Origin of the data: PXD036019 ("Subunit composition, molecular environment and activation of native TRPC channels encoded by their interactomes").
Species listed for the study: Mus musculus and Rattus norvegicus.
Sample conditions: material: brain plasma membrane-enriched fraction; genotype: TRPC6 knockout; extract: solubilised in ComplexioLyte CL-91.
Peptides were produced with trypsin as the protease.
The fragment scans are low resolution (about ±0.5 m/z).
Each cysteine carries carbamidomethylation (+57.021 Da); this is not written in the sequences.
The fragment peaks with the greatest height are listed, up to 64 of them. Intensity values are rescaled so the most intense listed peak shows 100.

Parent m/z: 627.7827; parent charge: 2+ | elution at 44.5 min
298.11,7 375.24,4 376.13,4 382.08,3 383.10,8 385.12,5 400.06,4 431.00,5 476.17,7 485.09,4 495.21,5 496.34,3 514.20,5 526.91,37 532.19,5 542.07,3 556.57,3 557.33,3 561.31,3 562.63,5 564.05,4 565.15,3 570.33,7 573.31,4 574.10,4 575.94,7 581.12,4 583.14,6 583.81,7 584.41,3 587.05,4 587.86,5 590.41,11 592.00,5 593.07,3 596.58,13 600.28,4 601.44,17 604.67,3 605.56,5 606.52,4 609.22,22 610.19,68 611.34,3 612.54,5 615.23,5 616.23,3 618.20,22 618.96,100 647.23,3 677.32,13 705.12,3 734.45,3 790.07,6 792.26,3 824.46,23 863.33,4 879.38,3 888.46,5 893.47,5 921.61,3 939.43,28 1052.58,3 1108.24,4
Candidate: DSLS[Formyl]FSNTNNK (90%)
Matched intensity: 42% | Cleavages seen: 7 of 10 | Protein match: Complement C1q subcomponent subunit A (C1qa, P98086) | Order taken from the database: D1-S2, N9-K11
Matched peaks: b3-H2O (298.11); y3 (375.24); y4 (476.17); y9^2+ (526.91); y5-NH3 (573.31); y5 (590.41); precursor-H2O^2+ (618.96); b6-H2O (647.23); y6 (677.32); y7 (824.46); b8-NH3 (863.33); y8 (939.43); y9 (1052.58)